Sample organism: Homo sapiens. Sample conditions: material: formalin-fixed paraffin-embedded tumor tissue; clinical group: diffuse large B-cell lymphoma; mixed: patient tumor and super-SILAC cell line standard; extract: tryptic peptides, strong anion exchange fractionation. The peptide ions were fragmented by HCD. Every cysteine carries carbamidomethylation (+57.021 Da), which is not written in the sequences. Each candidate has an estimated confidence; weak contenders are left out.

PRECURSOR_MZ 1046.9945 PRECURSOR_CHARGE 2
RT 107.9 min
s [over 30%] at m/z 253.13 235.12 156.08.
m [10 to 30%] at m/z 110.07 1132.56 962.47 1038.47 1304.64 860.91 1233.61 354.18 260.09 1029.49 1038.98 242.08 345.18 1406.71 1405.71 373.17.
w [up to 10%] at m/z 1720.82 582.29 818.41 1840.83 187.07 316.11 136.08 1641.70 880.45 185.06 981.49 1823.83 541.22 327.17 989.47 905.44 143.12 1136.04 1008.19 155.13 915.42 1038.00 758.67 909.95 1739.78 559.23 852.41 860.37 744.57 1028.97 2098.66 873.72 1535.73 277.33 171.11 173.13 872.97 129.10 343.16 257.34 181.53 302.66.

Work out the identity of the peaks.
[(110.07, "immonium H"), (143.12, "int(GI-CO)"), (156.08, "y1"), (171.11, "int(GI)"), (185.06, "b2-H2O"), (187.07, "int(GE)"), (235.12, "y2-H2O"), (242.08, "b3-H2O"), (253.13, "y2"), (260.09, "b3"), (316.11, "int(GEE)"), (345.18, "a4"), (354.18, "y3"), (373.17, "b4"), (541.22, "b6-H2O"), (559.23, "b6"), (582.29, "y5"), (818.41, "y7"), (860.37, "b9"), (860.91, "y17^2+"), (905.44, "y8"), (962.47, "y9"), (989.47, "y20^2+"), (1038.00, "parent-H2O^2+"), (1038.47, "parent-NH3^2+"), (1132.56, "y11"), (1233.61, "y12"), (1304.64, "y13"), (1405.71, "y14"), (1406.71, "y14 isotope"), (1720.82, "y17"), (1739.78, "b18"), (1840.83, "b19")]

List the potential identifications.
DSGIGEETATGLGSHVEVTPH
Conf.: very high
Other possibilities: none close

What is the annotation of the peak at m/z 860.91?
The signal at m/z 860.91 is annotated y17^2+: the last 17 residues (GEETATGLGSHVEVTPH), charge 2+.

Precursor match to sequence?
+1.7 ppm, based on a calculated m/z of 1046.9927.